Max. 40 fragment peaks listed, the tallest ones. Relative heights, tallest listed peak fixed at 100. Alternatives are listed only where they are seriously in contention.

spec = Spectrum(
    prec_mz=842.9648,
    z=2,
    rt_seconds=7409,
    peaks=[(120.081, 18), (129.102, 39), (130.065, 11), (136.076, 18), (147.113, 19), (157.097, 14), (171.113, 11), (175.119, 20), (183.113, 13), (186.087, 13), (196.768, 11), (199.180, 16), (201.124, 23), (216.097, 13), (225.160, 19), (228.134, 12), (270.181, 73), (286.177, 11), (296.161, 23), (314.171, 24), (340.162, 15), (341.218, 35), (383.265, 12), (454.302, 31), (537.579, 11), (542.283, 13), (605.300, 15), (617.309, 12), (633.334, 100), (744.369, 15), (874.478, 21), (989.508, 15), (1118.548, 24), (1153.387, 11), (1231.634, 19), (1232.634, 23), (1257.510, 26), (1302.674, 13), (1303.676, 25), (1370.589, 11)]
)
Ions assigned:
ion	m/z
y1	147.113
y5	633.334
y7	874.478
y8	989.508
y9	1118.548
y10	1231.634
y11	1302.674
b2	157.097
b3	270.181
b4	383.265
b5	454.302
y6-NH3	744.369
a2	129.102
internal-AIE-H2O	296.161
internal-AIE	314.171
internal-QPN	340.162
immonium F	120.081
y10 isotope	1232.634
Sequence: GVLIAIEDLQPNQFK
Confidence: firm, 99%
Alternative assignments: none close
Modified residues: none; Formula: C77H125N19O23; Theoretical neutral mass: 1683.9196 Da; Explained intensity: 59%; Cleavages seen: 9 of 14; Source protein: IQ motif containing GTPase activating protein 1 (iqgap1, A0A8C4HVJ3); Residues: 1570-1584; Protein's organism: Dicentrarchus labrax

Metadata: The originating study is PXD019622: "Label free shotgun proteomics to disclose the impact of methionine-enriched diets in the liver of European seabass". Sample species: Dicentrarchus labrax. Experimental condition: material: liver; time: 85 days of feeding. The proteins underwent trypsin digestion. Data acquired on Q Exactive.